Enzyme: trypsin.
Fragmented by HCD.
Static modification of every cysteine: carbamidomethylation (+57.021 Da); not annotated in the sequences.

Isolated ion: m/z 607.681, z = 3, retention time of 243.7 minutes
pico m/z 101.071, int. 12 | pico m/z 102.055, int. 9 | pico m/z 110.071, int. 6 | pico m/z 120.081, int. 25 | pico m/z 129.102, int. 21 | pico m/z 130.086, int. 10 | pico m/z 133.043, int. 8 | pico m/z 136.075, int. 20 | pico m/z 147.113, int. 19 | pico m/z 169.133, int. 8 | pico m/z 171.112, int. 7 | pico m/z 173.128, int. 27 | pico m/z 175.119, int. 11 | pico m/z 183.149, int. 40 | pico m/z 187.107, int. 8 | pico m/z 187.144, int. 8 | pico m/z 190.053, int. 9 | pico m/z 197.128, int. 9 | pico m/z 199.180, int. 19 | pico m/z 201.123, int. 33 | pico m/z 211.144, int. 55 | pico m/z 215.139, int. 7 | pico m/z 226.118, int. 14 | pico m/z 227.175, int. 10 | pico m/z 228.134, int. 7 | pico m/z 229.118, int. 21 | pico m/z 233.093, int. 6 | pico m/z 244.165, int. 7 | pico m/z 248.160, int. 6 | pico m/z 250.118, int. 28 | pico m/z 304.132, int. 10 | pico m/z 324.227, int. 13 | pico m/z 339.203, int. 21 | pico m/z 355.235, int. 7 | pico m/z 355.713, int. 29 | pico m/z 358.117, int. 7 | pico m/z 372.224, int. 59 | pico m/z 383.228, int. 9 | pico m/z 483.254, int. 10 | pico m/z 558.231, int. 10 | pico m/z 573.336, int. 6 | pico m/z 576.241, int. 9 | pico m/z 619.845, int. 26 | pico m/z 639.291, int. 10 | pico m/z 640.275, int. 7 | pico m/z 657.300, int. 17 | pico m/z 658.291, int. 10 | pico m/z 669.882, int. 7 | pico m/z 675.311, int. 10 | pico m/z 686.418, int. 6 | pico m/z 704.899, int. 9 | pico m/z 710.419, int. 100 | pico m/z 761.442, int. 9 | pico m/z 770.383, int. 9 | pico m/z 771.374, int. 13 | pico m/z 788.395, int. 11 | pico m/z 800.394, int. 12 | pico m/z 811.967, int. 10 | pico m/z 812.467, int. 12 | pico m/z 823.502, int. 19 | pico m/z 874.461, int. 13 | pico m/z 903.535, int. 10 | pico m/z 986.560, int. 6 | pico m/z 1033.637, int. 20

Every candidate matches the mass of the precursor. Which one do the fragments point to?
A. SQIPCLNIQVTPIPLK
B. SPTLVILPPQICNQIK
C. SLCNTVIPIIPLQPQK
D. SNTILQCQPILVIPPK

Answer C: SLCNTVIPIIPLQPQK. Ion matches (b and y): 1 for A, 1 for B, 10 for C and 3 for D.

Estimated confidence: 99%
Identified fragments: imm(Q) at 101.071 | y1-H2O at 129.102 | y1-NH3 at 130.086 | imm(C(cam)) at 133.043 | y1 at 147.113 | a2 at 173.128 | int. IP-CO at 183.149 | int. II-CO at 199.180 | b2 at 201.123 | int. IP at 211.144 | int. QP at 226.118 | int. II at 227.175 | int. IPI at 324.227 | int. PLQ at 339.203 | y6 2+ at 355.713 | y3 at 372.224 | y4-NH3 at 483.254 | b5-H2O at 558.231 | b5 at 576.241 | b6-H2O at 657.300 | b6-NH3 at 658.291 | b6 at 675.311 | y6 at 710.419 | b7-H2O at 770.383 | b7-NH3 at 771.374 | b7 at 788.395 | y7 at 823.502 | y9 at 1033.637